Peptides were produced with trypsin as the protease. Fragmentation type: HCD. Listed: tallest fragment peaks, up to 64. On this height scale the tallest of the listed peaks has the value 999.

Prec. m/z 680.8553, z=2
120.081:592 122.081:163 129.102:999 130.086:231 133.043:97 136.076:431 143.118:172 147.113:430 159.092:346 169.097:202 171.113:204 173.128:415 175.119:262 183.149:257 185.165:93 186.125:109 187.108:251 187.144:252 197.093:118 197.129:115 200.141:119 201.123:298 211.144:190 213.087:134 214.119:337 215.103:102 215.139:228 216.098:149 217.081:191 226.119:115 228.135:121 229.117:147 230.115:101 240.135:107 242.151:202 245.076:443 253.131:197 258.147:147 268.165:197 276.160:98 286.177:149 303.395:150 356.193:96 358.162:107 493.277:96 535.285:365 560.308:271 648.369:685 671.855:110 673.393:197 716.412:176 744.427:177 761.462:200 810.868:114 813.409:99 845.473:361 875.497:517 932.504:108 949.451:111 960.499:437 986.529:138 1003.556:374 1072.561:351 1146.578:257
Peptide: DEIQNILSTATR
Certainty: 0.99
Mods: none | Formula: C56H97N17O22 | Theoretical neutral mass: 1359.6994 Da | Precursor error: -2.5 ppm | Matched intensity: 24% | Cleavages seen: 6 of 11 | Measured neutral mass: 1359.696 Da | Residues the ladder does not order: D1-E2, N5-I6, S8-T11
Peak identities: 175.119 [y1], 535.285 [y5], 648.369 [y6], 875.497 [y8], 1003.556 [y9], 245.076 [b2], 358.162 [b3], 744.427 [y7-NH3], 986.529 [y9-NH3], 493.277 [y9-H2O(2+)], 217.081 [a2], 671.855 [prec-H2O(2+)], 356.193 [int(IQN)]